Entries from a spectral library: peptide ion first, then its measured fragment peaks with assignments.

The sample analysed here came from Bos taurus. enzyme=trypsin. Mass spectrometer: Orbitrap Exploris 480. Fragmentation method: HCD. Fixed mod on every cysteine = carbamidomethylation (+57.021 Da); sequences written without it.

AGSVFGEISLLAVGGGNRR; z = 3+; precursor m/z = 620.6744
120.081	174	Imm-F
129.066	59	b2
131.070	31	?
133.086	279	?
136.076	34	?
141.102	65	?
159.113	128	int(SV-CO)
173.128	31	int(IS-CO)
175.119	54	y1
177.112	79	?
187.108	42	int(SV)
187.144	43	?
198.087	115	b3-H2O
201.123	43	int(IS)
216.098	143	b3
226.119	44	?
269.161	117	?
287.172	53	?
297.156	82	b4-H2O
334.139	55	int(FGE)
532.715	32	?
550.320	97	y11++
555.718	46	?
599.301	60	y6-NH3
606.862	152	y12++
671.385	77	y13++
698.371	33	y7-NH3
699.895	669	y14++
764.421	32	y15-H2O++
764.924	46	y15-H2O++ M+1
769.409	58	y8-NH3
773.429	999	y15++
786.436	37	y8
822.962	84	y16++
823.465	101	y16++ M+1
866.480	44	y17++
882.494	41	y9-NH3
894.988	40	y18++
895.493	54	y18++ M+1
1082.612	39	y11-NH3
Confidence in the match: confident

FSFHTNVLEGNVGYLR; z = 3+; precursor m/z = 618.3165
110.071	211	Imm-H
120.081	751	Imm-F
129.102	144	int(VG-CO)
136.076	411	Imm-Y
147.113	76	?
157.097	87	int(VG)
169.061	70	?
172.072	72	int(GN)
175.119	345	y1
186.124	76	?
201.123	85	?
215.139	103	int(LE-CO)
223.108	122	?
243.134	95	int(LE)
271.177	107	y2-NH3
283.104	73	?
288.203	79	y2
394.691	71	?
403.203	269	?
451.267	86	y3
508.288	999	y4
519.235	71	b4
591.363	122	?
602.242	94	?
607.356	186	y5
686.325	97	?
716.317	145	b6-H2O
721.397	124	y6
734.326	282	b6
761.396	91	y7-NH3
778.421	554	y7
789.386	70	?
805.402	113	a7
815.384	123	b7-H2O
833.393	573	b7
889.454	116	y8-H2O
890.435	214	y8-NH3
907.464	557	y8
946.479	89	b8
1020.544	96	y9
Confidence in the match: confident

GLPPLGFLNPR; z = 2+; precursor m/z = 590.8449
120.081	43	Imm-F
126.055	38	?
129.102	43	?
130.086	27	?
136.076	29	?
143.118	97	a2
147.113	36	?
169.134	22	?
171.113	27	b2
173.128	48	?
175.119	24	y1
183.149	123	int(LP-CO)
195.113	28	int(PP)
199.180	61	?
201.123	118	?
211.144	68	int(LP)
227.175	21	?
229.118	29	?
255.145	32	y2-NH3
268.165	26	b3
272.172	36	y2
308.197	31	int(LPP)
386.213	23	y3
457.266	332	y8++
499.299	49	y4
505.793	999	y9++
555.278	36	?
615.312	38	?
634.297	31	?
646.370	42	y5
654.349	21	?
673.335	21	?
703.389	361	y6
722.363	21	?
761.880	32	?
770.888	31	?
773.394	31	?
816.473	219	y7
913.525	519	y8
1010.579	88	y9
Confidence in the match: confident